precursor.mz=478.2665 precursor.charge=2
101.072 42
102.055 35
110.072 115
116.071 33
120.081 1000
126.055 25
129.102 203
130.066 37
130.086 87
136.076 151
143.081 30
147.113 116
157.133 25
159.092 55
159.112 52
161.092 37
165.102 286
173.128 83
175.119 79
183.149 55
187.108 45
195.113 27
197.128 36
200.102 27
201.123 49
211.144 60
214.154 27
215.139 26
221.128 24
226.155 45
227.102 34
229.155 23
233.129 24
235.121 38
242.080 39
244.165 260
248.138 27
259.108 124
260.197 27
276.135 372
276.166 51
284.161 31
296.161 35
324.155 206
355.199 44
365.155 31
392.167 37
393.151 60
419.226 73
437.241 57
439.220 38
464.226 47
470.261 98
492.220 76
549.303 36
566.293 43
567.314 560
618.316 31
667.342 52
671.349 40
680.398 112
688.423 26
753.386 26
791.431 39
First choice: FQLPPEPK (0.99)
Modified residues: none
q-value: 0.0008
Source protein: LP07727p (Dmel\CG2063, Q7K0K1)
Protein positions: 159-166
Species: Drosophila melanogaster
Peak assignments: 101.072 imm. Q, 102.055 imm. E, 120.081 imm. F, 129.102 y1-H2O+, 130.086 y1-NH3+, 147.113 y1+, 183.149 int LP-CO, 195.113 int PP, 211.144 int LP, 226.155 y2-H2O+, 227.102 int PE, 244.165 y2+, 248.138 a2+, 259.108 b2-NH3+, 276.135 b2+, 284.161 y5++, 324.155 int PPE, 355.199 y3-H2O+, 437.241 int LPPE, 470.261 y4+, 549.303 y5-H2O+, 566.293 b5-NH3+, 567.314 y5+, 680.398 y6+, 791.431 y7-NH3+

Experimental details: The sample was prepared from Drosophila melanogaster. Peptides were generated by digestion with trypsin. Acquisition: HCD on Q Exactive.